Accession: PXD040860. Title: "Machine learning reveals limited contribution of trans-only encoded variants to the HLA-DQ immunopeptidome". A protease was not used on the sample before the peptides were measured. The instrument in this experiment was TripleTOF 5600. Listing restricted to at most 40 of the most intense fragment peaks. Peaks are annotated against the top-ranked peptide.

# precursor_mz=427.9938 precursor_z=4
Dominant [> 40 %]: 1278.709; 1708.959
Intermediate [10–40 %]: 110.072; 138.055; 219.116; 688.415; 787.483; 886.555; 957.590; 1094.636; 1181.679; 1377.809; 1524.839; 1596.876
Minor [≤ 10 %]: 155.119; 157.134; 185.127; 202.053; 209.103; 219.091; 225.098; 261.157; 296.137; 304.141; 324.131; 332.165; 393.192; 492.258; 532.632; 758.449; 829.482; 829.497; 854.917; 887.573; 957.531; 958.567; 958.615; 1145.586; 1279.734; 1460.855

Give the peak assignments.
261.157 y3, 688.415 y7, 787.483 y8, 886.555 y9, 957.590 y10, 1094.636 y11, 1181.679 y12, 1377.809 y14, 1524.839 y15, 532.632 y16^3+, 185.127 b2, 332.165 b3, 157.134 a2, 1708.959 parent, 209.103 internal HA, 225.098 internal SH, 296.137 internal SHA, 393.192 internal PSHA, 492.258 internal PSHAV, 110.072 imm. H

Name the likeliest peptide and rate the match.
LAM(+15.99)VPSHAVVARTVGGK
ID confidence: very high

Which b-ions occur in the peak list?
b2 and b3.